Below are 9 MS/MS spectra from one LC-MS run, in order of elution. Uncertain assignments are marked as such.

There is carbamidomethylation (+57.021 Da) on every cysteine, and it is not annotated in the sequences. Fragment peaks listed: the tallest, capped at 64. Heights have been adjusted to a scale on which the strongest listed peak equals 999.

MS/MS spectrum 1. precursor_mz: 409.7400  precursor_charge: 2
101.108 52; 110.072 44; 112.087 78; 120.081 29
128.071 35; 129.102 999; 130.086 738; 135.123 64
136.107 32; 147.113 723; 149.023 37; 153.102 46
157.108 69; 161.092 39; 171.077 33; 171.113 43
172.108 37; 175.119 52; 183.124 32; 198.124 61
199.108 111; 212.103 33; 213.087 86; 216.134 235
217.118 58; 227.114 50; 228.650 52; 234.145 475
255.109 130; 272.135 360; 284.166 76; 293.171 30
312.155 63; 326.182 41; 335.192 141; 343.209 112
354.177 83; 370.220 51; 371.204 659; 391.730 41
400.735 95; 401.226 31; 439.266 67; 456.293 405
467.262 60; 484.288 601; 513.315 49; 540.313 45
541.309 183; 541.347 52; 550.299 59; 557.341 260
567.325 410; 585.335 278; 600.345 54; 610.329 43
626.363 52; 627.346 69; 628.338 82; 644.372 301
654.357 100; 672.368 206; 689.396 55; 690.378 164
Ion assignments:
147.113 → y1
234.145 → y2
335.192 → y3
272.135 → b2
371.204 → b3
484.288 → b4
585.335 → b5
293.171 → b5^2
672.368 → b6
129.102 → y1-18
130.086 → y1-17
216.134 → y2-18
217.118 → y2-17
255.109 → b2-17
354.177 → b3-17
467.262 → b4-17
567.325 → b5-18
284.166 → b5-18^2
654.357 → b6-18
343.209 → a3
456.293 → a4
557.341 → a5
644.372 → a6
400.735 → prec-18^2
401.226 → prec-17^2
101.108 → imm K
112.087 → imm R-17
Possible identities: {"RDVITSK": 0.99}
Mass error: -0.4 ppm | Bond coverage: 5 of 6 | Organism: Mus musculus

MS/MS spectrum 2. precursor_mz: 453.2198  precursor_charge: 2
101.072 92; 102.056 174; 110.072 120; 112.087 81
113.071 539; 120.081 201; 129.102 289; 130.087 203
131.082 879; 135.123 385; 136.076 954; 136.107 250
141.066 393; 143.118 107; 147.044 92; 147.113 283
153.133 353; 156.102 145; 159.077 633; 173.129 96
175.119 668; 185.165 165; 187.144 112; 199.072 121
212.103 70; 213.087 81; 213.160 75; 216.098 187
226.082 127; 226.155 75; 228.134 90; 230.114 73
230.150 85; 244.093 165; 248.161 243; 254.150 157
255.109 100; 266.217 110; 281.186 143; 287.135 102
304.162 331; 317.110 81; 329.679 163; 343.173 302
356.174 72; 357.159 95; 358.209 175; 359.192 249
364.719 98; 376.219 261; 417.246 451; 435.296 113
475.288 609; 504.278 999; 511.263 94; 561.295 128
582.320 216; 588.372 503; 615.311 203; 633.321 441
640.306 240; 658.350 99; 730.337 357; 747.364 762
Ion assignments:
175.119 → y1
304.162 → y2
417.246 → y3
504.278 → y4
633.321 → y5
747.364 → y6
159.077 → b2
287.135 → y2-17
615.311 → y5-18
730.337 → y6-17
141.066 → b2-18
255.109 → b3-18
131.082 → a2
102.056 → imm E
112.087 → imm R-17
Possible identities: {"GTNESLER": 0.98}
Mass error: +0.0 ppm | Bond coverage: 6 of 7

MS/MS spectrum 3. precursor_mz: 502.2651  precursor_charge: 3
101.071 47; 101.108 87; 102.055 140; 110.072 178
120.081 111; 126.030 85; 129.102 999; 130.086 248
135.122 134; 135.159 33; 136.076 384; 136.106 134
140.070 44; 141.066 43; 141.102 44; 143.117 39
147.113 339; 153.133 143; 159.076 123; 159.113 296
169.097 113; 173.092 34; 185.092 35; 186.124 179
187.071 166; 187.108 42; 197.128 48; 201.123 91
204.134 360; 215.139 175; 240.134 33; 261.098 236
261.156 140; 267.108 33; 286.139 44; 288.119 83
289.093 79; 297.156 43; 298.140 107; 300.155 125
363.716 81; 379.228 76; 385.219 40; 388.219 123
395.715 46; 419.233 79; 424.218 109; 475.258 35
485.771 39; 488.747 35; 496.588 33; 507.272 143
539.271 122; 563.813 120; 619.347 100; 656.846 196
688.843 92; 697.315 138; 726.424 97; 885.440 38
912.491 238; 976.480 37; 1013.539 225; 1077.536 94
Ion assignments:
147.113 → y1
204.134 → y2
388.219 → y4
395.715 → y7^2
976.480 → y9
488.747 → y9^2
1077.536 → y10
539.271 → y10^2
688.843 → y13^2
186.124 → b2
485.771 → b9^2
129.102 → y1-18
130.086 → y1-17
187.108 → y2-17
726.424 → y7-64
363.716 → y7-64^2
912.491 → y9-64
1013.539 → y10-64
507.272 → y10-64^2
656.846 → y13-64^2
169.097 → b2-17
297.156 → b3-18
298.140 → b3-17
101.108 → a1
496.588 → prec-17^3
286.139 → int(GEV)
288.119 → int(TGE)
300.155 → int(GEI)
385.219 → int(EVR)
102.055 → imm E
Possible identities: {"KGEITGEVRM[Oxidation]PSGK": 0.50, "KGELTGEVRM[Oxidation]PSGK": 0.50}
Mass alone cannot separate the I and L versions.

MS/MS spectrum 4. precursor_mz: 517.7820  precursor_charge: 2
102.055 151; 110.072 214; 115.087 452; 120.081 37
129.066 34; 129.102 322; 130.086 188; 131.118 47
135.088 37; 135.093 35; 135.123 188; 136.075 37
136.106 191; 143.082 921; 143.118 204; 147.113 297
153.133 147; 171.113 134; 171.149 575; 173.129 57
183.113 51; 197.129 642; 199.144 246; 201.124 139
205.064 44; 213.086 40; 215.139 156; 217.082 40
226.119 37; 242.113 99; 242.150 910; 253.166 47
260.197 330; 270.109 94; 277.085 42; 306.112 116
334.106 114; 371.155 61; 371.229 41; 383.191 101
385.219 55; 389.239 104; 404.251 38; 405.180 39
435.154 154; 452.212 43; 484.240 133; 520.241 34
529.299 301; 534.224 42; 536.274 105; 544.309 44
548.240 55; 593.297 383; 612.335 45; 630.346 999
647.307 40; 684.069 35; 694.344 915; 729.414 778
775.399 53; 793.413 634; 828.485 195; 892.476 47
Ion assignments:
147.113 → y1
260.197 → y2
389.239 → y3
536.274 → y4
593.297 → y5
694.344 → y6
793.413 → y7
892.476 → y8
143.082 → b2
242.150 → b3
129.102 → y1-18
130.086 → y1-17
371.229 → y3-18
529.299 → y5-64
630.346 → y6-64
729.414 → y7-64
775.399 → y7-18
828.485 → y8-64
115.087 → a2
143.118 → int(AV-28)
171.113 → int(AV)
171.149 → int(VV-28)
173.129 → int(VT-28)
183.113 → int(VT-18)
199.144 → int(VV)
201.124 → int(VT)
205.064 → int(GM[Oxidation])
277.085 → int(M[Oxidation]E)
306.112 → int(TGM[Oxidation])
334.106 → int(GM[Oxidation]E)
405.180 → int(VTGM[Oxidation])
435.154 → int(TGM[Oxidation]E)
102.055 → imm E
Possible identities: {"AAVVTGM[Oxidation]ELK": 0.99}
Mass error: +1.6 ppm | Bond coverage: 8 of 9 | Organism: Mus musculus

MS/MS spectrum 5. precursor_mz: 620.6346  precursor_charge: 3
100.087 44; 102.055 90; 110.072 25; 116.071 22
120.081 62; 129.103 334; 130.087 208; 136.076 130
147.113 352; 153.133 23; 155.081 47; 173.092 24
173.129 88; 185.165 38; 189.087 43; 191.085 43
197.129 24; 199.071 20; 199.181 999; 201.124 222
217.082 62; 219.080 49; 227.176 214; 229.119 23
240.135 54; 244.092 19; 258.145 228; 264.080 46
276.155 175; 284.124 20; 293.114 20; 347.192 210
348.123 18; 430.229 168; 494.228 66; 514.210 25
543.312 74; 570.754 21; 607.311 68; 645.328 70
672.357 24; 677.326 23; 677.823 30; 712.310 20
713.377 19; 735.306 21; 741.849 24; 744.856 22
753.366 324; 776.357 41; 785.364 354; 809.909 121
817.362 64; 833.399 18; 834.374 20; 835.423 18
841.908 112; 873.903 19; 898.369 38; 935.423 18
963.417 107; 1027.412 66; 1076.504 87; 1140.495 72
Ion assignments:
147.113 → y1
276.155 → y2
347.192 → y3
494.228 → y4
607.311 → y5
817.362 → y13^2
873.903 → y14^2
227.176 → b2
129.103 → y1-18
130.087 → y1-17
258.145 → y2-18
430.229 → y4-64
543.312 → y5-64
672.357 → y6-64
835.423 → y7-64
785.364 → y13-64^2
841.908 → y14-64^2
199.181 → a2
173.129 → int(LS-28)
189.087 → int(SE-28)
191.085 → int(M[Oxidation]A-28)
199.071 → int(SE-18)
201.124 → int(LS)
217.082 → int(SE)
219.080 → int(M[Oxidation]A)
293.114 → int(YE)
348.123 → int(M[Oxidation]AE)
102.055 → imm E
136.076 → imm Y
Possible identities: {"ILSEM[Oxidation]RSQYEIM[Oxidation]AEK": 0.99}
Mass error: +0.8 ppm | Bond coverage: 7 of 14 | Organism: Mus musculus

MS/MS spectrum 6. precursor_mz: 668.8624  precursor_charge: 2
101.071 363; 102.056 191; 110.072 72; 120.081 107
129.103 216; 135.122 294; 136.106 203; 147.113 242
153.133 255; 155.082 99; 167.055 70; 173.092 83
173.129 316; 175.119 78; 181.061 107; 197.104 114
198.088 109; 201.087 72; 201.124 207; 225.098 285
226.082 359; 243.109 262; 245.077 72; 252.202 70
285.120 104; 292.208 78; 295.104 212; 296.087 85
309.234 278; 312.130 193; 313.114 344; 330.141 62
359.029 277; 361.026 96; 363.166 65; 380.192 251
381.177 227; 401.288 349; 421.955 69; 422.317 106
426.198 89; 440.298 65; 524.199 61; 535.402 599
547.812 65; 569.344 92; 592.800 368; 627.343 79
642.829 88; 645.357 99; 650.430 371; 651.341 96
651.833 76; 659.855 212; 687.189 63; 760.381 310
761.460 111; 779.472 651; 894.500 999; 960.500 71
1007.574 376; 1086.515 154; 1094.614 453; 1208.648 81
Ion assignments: none made
Possible identities: not identified

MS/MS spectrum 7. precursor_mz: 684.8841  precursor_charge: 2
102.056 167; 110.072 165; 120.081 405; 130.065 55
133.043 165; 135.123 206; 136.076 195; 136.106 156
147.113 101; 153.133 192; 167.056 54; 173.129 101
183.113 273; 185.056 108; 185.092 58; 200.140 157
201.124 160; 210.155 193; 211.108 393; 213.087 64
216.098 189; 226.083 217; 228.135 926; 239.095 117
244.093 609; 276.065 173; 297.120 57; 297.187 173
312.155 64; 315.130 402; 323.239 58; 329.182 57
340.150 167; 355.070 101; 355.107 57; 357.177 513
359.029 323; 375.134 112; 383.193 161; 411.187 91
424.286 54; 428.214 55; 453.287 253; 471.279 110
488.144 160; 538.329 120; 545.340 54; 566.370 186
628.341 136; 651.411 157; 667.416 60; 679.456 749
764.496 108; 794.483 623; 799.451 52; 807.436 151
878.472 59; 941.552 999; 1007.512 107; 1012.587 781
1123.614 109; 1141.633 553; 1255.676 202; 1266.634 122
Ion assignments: none made
Possible identities: no confident match

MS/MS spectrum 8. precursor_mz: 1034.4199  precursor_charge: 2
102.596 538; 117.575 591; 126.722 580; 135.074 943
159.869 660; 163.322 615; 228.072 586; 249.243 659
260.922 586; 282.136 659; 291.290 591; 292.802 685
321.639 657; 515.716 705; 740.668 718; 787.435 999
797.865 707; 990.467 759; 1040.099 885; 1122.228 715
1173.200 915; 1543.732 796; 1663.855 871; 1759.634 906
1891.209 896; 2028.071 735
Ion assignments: none made
Possible identities: unidentified

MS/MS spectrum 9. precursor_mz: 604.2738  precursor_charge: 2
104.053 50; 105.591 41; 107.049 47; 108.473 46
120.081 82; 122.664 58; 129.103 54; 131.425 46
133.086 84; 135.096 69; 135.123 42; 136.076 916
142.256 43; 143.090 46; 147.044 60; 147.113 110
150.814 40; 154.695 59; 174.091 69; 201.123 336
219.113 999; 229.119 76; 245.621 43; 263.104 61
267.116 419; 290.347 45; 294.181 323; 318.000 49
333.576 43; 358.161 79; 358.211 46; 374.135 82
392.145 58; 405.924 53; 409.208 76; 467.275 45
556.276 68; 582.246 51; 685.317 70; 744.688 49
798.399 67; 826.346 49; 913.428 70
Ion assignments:
147.113 → y1
294.181 → y2
409.208 → y3
556.276 → y4
685.317 → y5
798.399 → y6
913.428 → y7
129.103 → y1-18
267.116 → a2
201.123 → int(DI-28)
229.119 → int(DI)
263.104 → int(FD)
358.161 → int(DIE)
374.135 → int(EFD-18)
392.145 → int(EFD)
104.053 → imm M
120.081 → imm F
136.076 → imm Y
Possible identities: {"YMDIEFDFK": 0.95}
Mass error: +5.2 ppm | Bond coverage: 7 of 8

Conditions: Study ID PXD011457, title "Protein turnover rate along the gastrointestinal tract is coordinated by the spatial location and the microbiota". Organism(s): Mus musculus. Recorded for this sample: treatment: germ-free. Digestion: trypsin. Fragmentation used: HCD.